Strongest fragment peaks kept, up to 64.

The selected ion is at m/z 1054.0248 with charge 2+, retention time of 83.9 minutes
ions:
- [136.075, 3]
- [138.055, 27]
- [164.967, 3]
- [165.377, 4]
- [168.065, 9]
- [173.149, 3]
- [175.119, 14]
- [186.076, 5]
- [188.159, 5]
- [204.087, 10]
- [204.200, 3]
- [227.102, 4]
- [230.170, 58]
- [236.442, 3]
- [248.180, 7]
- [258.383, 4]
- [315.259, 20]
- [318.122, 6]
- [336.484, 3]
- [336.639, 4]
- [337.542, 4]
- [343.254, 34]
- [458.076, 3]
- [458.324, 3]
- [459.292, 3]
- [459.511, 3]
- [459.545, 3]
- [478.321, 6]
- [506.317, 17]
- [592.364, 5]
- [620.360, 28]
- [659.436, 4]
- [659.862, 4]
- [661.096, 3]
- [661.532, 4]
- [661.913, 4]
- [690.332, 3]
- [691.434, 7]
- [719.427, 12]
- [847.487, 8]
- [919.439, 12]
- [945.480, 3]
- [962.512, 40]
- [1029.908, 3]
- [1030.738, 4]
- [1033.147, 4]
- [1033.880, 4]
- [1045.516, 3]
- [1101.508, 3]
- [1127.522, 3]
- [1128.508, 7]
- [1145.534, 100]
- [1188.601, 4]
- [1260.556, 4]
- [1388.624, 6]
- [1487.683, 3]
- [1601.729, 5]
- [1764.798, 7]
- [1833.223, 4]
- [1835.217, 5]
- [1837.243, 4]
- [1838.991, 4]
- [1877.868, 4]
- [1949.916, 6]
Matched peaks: {"136.075": "imm. Y", "175.119": "y1", "227.102": "int. PE", "230.170": "cleaved tag", "315.259": "a1", "318.122": "y2-NH3", "343.254": "b1", "478.321": "a2", "506.317": "b2", "592.364": "a3", "620.360": "b3", "690.332": "y5", "691.434": "a4", "719.427": "b4", "847.487": "b5", "919.439": "y7", "945.480": "b6-NH3", "962.512": "b6", "1045.516": "parent-NH3 2+", "1127.522": "y9-H2O", "1128.508": "y9-NH3", "1145.534": "y9", "1188.601": "b8", "1260.556": "y10", "1388.624": "y11", "1487.683": "y12", "1601.729": "y13", "1764.798": "y14"}
Peptide candidates:
  (tmt)-LYNVQDPETQQNLC(cam)R | firm
PTMs: a TMT 6/10/11-plex tag on the N-terminus and carbamidomethylation on C14
Formula: C86[13C]4H144N25[15N]O30S
Calculated monoisotopic mass: 2106.0367 Da
Cleavages seen: 9 of 14
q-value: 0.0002
Stretches of unproven order: P7-E8, T9-Q10, Q11-C14

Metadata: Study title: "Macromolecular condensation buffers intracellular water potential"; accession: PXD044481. The sample material stems from Mus musculus. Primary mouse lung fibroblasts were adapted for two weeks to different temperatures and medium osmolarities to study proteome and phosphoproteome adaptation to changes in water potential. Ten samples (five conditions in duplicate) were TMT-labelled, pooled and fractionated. Sample conditions: material: primary lung fibroblasts; tmt channels: control, hypoosmotic, hyperosmotic, low temperature, high temperature (duplicates) mixed in one run. For digestion, trypsin was used. The fragmentation method was HCD, and the measurements were made on Q Exactive.